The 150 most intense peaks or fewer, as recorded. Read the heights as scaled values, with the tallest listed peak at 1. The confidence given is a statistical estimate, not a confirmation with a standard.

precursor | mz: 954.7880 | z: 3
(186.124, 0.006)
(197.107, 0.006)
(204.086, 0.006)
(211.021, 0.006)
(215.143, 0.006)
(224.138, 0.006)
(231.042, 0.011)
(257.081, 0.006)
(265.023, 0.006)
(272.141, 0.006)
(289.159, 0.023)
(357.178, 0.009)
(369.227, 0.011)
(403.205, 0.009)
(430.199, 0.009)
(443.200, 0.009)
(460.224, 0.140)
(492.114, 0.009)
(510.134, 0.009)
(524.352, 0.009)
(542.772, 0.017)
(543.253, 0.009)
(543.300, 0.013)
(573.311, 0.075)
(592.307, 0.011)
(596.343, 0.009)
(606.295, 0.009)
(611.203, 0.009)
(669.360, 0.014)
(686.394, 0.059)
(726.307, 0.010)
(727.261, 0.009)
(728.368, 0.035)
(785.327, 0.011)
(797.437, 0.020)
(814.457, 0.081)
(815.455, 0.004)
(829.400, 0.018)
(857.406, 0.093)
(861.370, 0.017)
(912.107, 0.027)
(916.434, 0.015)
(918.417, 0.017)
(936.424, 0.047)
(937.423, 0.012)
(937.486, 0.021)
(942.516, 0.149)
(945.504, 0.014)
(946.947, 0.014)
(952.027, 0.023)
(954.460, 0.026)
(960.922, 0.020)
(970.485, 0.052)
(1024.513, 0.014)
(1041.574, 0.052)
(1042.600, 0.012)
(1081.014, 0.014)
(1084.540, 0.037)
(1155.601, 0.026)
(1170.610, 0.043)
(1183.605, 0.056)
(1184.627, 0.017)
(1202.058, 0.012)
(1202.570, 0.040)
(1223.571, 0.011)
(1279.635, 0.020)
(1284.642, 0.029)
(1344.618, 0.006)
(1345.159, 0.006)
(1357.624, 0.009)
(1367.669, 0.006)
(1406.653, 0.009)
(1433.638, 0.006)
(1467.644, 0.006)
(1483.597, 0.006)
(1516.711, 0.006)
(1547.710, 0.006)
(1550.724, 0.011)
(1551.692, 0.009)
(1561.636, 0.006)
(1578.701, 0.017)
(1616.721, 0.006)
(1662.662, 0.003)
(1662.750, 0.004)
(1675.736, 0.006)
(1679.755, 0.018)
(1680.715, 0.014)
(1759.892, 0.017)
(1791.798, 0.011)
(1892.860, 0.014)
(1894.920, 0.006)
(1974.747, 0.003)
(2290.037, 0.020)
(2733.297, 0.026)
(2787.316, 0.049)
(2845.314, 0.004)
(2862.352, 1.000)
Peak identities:
  289.159 y2 +NR
  403.205 y3 +N
  460.224 y4 +G
  573.311 y5 +L
  686.394 y6 +L
  814.457 y7 +Q
  942.516 y8 +Q
  1041.574 y9 +V
  1170.610 y10 +E
  1578.701 y11 +C[Glutathione]
  1679.755 y12 +T
  1892.860 y14 +NV
  946.947 y14^2
  430.199 b4
  728.368 b7 +LGQ
  857.406 b8 +E
  970.485 b9 +I
  1084.540 b10 +N
  542.772 b10^2
  1183.605 b11 +V
  592.307 b11^2
  1284.642 b12 +T
  960.922 b15^2 +C[Glutathione]EV
  2290.037 b18 +QQL
  1202.058 b19^2 +L
  1344.618 b22^2 +GNN
  443.200 y4-NH3
  669.360 y6-NH3
  797.437 y7-NH3
  1662.750 y12-NH3
  2787.316 y22-H2O
  1675.736 b13-NH3
  2862.352 prec
  357.178 internal EIN
  510.134 internal TC[Glutathione]
  815.455 y7 13C
Peptide: GRDTLGQEINVTC[Glutathione]EVQQLLGNNR
Reliability: probable, 90%
Modified residues: glutathionylation on C13
Molecular formula: C114H192N38O44S2
Explained intensity: 75%
Species: Arabidopsis thaliana
Neutral mass: 2861.342 Da
Order not fixed by the main ion series: G1-T4, L5-Q7

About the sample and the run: The material is from Arabidopsis thaliana. Protein digestion was performed with trypsin. Instrument = TripleTOF 5600.